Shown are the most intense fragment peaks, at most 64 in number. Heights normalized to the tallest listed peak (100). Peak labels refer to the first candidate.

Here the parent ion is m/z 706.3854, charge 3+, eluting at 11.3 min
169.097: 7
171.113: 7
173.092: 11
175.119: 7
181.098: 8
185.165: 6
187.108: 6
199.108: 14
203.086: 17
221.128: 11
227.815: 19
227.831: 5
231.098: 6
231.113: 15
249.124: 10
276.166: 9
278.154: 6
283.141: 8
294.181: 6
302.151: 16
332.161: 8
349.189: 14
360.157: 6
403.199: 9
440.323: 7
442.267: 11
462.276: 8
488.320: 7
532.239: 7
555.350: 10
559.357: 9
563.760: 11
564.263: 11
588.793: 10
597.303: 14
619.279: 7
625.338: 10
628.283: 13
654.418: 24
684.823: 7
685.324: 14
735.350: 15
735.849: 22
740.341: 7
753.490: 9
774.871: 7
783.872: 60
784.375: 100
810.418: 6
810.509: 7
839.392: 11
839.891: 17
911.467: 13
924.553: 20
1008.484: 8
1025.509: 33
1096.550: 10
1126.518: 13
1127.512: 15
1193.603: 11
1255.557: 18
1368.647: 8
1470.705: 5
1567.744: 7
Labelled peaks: y2 +MK 278.154, y3 +A 349.189, y4 +I 462.276, y5 +Y 625.338, y7 +NA 810.418, y8 +T 911.467, y9 +N 1025.509, y10 +A 1096.550, y11 +P 1193.603, y11++ 597.303, b4 442.267, b5 +L 555.350, b6 +V 654.418, b7 +V 753.490, b8 +G 810.509, b9 +N 924.553, y3-NH3 332.161, y9-NH3 1008.484, y11-NH3++ 588.793, a2 187.108, NPA internal 283.141, VKVL internal 440.323
ID: DVKVLVVGNPANTNAYIAMK
Estimated probability: 99%
Mods: none | Formula: C94H157N25O28S | Calculated mass: 2116.1351 Da | Share of listed intensity explained: 30% | Cleavages seen: 14 of 19 | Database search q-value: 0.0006 | Neutral mass: 2116.134 Da

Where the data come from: Proteolytic enzyme: trypsin. Measurements were performed with Orbitrap Exploris 240 as the instrument.